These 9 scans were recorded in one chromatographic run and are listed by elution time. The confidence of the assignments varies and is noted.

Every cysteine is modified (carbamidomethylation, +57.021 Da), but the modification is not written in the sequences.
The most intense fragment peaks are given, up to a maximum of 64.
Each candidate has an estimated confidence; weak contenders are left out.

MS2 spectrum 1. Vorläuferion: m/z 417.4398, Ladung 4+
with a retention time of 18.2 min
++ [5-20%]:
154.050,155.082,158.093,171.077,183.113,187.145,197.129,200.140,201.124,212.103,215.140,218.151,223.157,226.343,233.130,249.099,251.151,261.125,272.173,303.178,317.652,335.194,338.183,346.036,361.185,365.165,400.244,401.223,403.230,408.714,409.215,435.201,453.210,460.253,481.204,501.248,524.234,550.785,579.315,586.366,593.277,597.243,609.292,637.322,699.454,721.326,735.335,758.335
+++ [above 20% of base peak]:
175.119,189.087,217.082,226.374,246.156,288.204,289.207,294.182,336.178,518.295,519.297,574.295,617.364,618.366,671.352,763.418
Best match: YKEENNDHLDDFK
Est. probability: 90%
Precursor error: +1.8 ppm; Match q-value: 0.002
What each peak is:
- y2, 294.182
- y3, 409.215
- y4, 524.234
- y5, 637.322

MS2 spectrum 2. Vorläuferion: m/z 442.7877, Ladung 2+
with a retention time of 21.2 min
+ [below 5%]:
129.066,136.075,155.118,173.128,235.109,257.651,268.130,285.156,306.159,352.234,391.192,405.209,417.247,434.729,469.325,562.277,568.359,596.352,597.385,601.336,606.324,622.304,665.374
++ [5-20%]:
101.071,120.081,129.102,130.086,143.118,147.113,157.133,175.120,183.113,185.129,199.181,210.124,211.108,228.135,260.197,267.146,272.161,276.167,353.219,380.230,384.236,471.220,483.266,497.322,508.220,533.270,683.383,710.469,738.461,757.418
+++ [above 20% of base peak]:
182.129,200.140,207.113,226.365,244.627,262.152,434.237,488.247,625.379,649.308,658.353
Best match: QVRIQLK
Est. probability: 95%
Precursor error: +0.6 ppm; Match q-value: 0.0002
What each peak is:
- a1, 101.071
- y1-H2O, 129.102
- y1-NH3, 130.086
- y1, 147.113
- a2, 200.140
- b2-H2O, 210.124
- b2-NH3, 211.108
- b2, 228.135
- y2, 260.197
- b3, 384.236
- a4, 469.325
- b4, 497.322
- a5, 597.385
- b5, 625.379
- a6, 710.469
- b6, 738.461
Likely also present: QVGLPESR (2+, m/z 443.24): y1 175.120, y2 262.152, b3 285.156, y3 391.192, y4 488.247, y5 601.336, y6 658.353, y7 757.418

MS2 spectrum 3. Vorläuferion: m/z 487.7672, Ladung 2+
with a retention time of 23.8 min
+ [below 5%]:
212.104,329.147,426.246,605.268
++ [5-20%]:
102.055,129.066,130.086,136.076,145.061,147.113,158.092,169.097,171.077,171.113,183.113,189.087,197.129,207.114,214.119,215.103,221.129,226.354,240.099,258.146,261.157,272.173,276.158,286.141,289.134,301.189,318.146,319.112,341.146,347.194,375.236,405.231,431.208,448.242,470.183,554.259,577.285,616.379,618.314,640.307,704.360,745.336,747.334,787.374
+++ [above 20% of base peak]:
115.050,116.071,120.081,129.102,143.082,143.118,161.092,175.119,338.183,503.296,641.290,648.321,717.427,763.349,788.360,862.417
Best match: EQTLQSLR
Est. probability: 90%
Precursor error: +0.6 ppm; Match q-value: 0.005
What each peak is:
- a1, 102.055
- y1-NH3, 158.092
- y1, 175.119
- b2-H2O, 240.099
- b3-H2O, 341.146
- y3, 375.236
- y4, 503.296
- y5, 616.379
- y6, 717.427

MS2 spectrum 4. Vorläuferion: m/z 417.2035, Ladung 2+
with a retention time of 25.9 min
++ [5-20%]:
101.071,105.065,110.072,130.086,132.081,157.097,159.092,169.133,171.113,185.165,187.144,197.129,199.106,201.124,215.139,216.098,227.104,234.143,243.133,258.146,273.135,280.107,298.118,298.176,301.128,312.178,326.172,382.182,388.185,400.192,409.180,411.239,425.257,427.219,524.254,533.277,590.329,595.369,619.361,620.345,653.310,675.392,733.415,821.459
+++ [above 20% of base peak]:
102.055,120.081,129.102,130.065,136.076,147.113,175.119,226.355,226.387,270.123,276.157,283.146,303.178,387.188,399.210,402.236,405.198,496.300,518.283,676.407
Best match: NWMPASK
Est. probability: 90%
Precursor error: +2.7 ppm; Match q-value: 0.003
What each peak is:
- y1-H2O, 129.102
- y1-NH3, 130.086
- y1, 147.113
- W immonium, 159.092
- y2, 234.143
- a2, 273.135
- b2, 301.128
- y4, 402.236
- y5, 533.277
Likely also present: TPVEPEVAIHR (3+, m/z 416.56): y1 175.119, b2 199.106, b3 298.176, y2 312.178, b4 427.219, y4 496.300, y5 595.369, b6 653.310, y7 821.459

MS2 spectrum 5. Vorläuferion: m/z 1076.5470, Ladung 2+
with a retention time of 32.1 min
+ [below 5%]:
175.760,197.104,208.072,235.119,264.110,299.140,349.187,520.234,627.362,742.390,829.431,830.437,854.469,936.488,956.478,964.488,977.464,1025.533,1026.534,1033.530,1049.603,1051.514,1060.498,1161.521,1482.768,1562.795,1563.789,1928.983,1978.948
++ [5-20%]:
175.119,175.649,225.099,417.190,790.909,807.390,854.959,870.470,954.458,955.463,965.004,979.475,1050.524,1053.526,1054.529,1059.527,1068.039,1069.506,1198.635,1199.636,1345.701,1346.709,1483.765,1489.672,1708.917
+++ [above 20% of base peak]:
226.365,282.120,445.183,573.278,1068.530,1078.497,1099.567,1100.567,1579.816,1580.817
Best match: SHGYKPHFVPNFNGPNAIR
Est. probability: 99%
Precursor error: +1.5 ppm; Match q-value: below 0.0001
What each peak is:
- y1, 175.119
- a2, 197.104
- b2, 225.099
- b3-H2O, 264.110
- b3, 282.120
- int GYK, 349.187
- a4, 417.190
- b4, 445.183
- b5, 573.278
- y6, 627.362
- b7, 807.390
- b8, 954.458
- b8 M+1, 955.463
- a9, 1025.533
- a9 M+1, 1026.534
- b9, 1053.526
- b9 M+1, 1054.529
- precursor-NH3++, 1068.039
- y10, 1099.567
- y10 M+1, 1100.567
- y11, 1198.635
- y11 M+1, 1199.636
- y12, 1345.701
- y13, 1482.768
- y14-NH3, 1562.795
- y14, 1579.816

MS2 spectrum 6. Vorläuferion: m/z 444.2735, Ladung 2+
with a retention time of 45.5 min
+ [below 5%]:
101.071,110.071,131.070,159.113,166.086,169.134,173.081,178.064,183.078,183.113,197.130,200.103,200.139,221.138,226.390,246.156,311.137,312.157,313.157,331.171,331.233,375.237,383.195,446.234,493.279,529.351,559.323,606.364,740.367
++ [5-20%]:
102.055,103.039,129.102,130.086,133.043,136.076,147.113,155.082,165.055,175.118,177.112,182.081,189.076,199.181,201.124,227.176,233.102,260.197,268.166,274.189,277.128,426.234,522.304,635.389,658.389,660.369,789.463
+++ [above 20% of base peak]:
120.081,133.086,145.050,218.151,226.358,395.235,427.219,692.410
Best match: CQLLLIK
Est. probability: 20%
Lower-ranked matches: CQLLILK 20%; AKKDNLAK 5%; another sequence or form 55%
What each peak is, taking the likeliest candidate:
- Q immonium, 101.071
- y1-H2O, 129.102
- y1-NH3, 130.086
- a1, 133.043
- y1, 147.113
- y2, 260.197
Likely also present: VPGIFISR (2+, m/z 444.77): y1 175.118, b2 197.130, y3 375.237, y4 522.304, y5 635.389, y6 692.410, y7 789.463

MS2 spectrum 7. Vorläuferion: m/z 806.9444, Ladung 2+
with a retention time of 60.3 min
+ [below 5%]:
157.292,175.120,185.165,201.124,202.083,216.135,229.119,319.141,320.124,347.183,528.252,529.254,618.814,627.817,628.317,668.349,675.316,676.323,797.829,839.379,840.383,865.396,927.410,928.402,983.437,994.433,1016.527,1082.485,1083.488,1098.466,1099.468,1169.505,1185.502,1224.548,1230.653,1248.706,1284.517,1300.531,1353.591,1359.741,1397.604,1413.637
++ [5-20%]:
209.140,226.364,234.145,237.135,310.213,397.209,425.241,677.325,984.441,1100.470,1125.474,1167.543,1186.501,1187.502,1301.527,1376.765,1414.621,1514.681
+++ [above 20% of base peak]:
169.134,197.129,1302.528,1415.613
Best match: HVQYLDFLHTVIK
Est. probability: 90%
Precursor error: -1.9 ppm; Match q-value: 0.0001
What each peak is:
- a2, 209.140
- b2, 237.135
- b3-H2O, 347.183
- b4, 528.252
- b10-H2O++, 618.814
- b10++, 627.817
- b10++ M+1, 628.317
- b11-H2O++, 668.349
- b8, 1016.527
- y10, 1248.706
- y11-NH3, 1359.741
- y11, 1376.765

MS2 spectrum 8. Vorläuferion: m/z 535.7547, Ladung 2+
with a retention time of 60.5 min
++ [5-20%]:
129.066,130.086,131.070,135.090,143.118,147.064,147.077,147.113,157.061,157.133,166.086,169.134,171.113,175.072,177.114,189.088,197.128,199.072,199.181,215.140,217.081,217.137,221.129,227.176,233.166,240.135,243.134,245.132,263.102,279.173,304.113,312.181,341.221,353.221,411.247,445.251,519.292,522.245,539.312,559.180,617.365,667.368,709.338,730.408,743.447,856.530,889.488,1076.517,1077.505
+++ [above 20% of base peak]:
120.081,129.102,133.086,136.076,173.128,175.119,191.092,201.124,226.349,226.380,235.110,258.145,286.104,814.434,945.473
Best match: DFVNMM[+15.9949]LGK
Est. probability: 50%
Lower-ranked matches: DFVNM[+15.9949]MLGK 40%
What each peak is, taking the likeliest candidate:
- F immonium, 120.081
- y1-H2O, 129.102
- y1-NH3, 130.086
- y1, 147.113
- a2, 235.110
- b2, 263.102
- y6, 709.338

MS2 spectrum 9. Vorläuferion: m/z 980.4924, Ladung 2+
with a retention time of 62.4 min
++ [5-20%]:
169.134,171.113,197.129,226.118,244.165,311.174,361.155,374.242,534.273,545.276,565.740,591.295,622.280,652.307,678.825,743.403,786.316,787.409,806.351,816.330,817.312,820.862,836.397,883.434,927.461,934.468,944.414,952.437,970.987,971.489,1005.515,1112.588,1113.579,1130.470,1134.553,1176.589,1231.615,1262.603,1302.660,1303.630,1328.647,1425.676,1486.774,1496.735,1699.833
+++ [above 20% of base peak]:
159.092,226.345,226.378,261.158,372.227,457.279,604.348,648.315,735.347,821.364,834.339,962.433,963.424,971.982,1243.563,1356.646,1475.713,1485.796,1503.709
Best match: CRPQEDTGWLLFPVNK
Est. probability: 90%
Precursor error: +1.5 ppm; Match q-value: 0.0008
What each peak is:
- W immonium, 159.092
- y2, 261.158
- int PVN, 311.174
- int LLF, 374.242
- y4, 457.279
- b9++, 565.740
- y5, 604.348
- b10++, 622.280
- b11++, 678.825
- b6, 786.316
- precursor-H2O++, 971.489
- precursor-NH3++, 971.982
- b9, 1130.470
- b10, 1243.563
- a11, 1328.647
- b11, 1356.646
- a12, 1475.713
- b12, 1503.709
- b14, 1699.833

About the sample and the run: Organism: Homo sapiens. Pan-14-3-3 antibody immunoprecipitation from 1 mg lysate on protein A/G magnetic beads, on-bead trypsin digestion, C18 desalting; nanoLC C18 50 cm, 68 min gradient, Orbitrap Exploris 480, DDA HCD positive mode. Sample conditions: strain: MCF7; material: cells; extract: pan-14-3-3 immunoprecipitation. Digestion: trypsin. MS2 spectra: HCD, acquired on Orbitrap Exploris 480.